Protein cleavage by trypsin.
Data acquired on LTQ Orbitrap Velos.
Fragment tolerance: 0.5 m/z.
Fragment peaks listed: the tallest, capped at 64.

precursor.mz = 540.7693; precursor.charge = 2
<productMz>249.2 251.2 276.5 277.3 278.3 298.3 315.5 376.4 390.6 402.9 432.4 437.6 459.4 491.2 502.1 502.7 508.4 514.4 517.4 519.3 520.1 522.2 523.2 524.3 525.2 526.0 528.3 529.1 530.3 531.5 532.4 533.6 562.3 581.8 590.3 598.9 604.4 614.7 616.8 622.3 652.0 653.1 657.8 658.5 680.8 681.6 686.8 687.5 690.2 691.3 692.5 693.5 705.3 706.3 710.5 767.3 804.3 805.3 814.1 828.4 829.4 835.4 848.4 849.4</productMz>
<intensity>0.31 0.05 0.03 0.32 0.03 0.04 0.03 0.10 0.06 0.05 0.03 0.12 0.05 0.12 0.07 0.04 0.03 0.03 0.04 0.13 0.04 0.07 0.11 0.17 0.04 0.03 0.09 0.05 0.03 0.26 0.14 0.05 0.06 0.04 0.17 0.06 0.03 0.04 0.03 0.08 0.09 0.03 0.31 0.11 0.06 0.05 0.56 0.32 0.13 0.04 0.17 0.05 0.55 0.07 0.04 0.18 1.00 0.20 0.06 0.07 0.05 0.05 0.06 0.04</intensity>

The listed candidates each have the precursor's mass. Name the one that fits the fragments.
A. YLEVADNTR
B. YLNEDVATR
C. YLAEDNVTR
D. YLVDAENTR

D, peptide YLVDAENTR. Compare the matched b and y ions: 8 for A, 8 for B, 8 for C and 13 for D.

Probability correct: 99%
Fragment annotation:
y4	519.3
y5	590.3
y6	705.3
y7	804.3
b3	376.4
b4	491.2
b5	562.3
b6	691.3
a2	249.2
y4 M+1	520.1
y6 M+1	706.3